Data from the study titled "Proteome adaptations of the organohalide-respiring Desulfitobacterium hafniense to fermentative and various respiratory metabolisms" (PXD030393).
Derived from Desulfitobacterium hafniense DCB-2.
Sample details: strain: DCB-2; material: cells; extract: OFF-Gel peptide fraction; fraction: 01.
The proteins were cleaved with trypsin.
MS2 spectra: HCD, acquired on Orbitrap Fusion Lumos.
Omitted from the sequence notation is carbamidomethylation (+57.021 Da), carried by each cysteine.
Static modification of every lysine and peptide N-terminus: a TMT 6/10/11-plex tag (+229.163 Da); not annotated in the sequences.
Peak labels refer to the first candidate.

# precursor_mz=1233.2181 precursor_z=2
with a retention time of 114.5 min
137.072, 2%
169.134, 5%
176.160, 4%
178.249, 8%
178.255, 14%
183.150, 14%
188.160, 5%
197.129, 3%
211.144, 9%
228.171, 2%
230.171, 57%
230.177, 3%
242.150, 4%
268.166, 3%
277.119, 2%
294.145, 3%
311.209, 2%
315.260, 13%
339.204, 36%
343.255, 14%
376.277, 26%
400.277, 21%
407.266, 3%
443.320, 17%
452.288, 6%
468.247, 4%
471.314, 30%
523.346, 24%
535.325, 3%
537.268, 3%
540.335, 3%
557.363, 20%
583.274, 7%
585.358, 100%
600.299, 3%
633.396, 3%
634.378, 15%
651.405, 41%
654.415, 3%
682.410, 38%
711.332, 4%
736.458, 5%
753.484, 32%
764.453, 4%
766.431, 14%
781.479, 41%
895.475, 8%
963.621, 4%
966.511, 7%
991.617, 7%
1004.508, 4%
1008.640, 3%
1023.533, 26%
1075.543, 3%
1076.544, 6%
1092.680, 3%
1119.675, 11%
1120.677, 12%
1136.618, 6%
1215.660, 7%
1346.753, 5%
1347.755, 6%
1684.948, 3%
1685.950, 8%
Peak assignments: 376.277 = y1 | 523.346 = y2 | 651.405 = y3 | 766.431 = y4 | 895.475 = y5 | 966.511 = y6 | 1023.533 = y7 | 1136.618 = y8 | 1346.753 = y10 | 1684.948 = y13 | 343.255 = b1 | 400.277 = b2 | 471.314 = b3 | 585.358 = b4 | 682.410 = b5 | 781.479 = b6 | 991.617 = b8 | 1119.675 = b9 | 633.396 = y3-H2O | 634.378 = y3-NH3 | 1215.660 = y9-H2O | 764.453 = b6-NH3 | 315.260 = a1 | 443.320 = a3 | 557.363 = a4 | 654.415 = a5 | 753.484 = a6 | 963.621 = a8 | 169.134 = int PV-CO | 183.150 = int PI-CO | 197.129 = int PV | 211.144 = int PI | 242.150 = int IQ | 268.166 = int PIG | 339.204 = int PIQ | 407.266 = int PVPI | 452.288 = int PIQI | 468.247 = int PIGAE | 535.325 = int PVPIQ | 583.274 = int PIGAED | 230.171 = intact tag | 1120.677 = b9 isotope | 1347.755 = y10 isotope
What it could be:
1) LGANPVPIQIPIGAEDQFK - firm, 99%
Mods: only the fixed ones; Explained intensity: 89%; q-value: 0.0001; Protein: Elongation factor G (fusA, B8G1W3); Protein's organism: Desulfitobacterium hafniense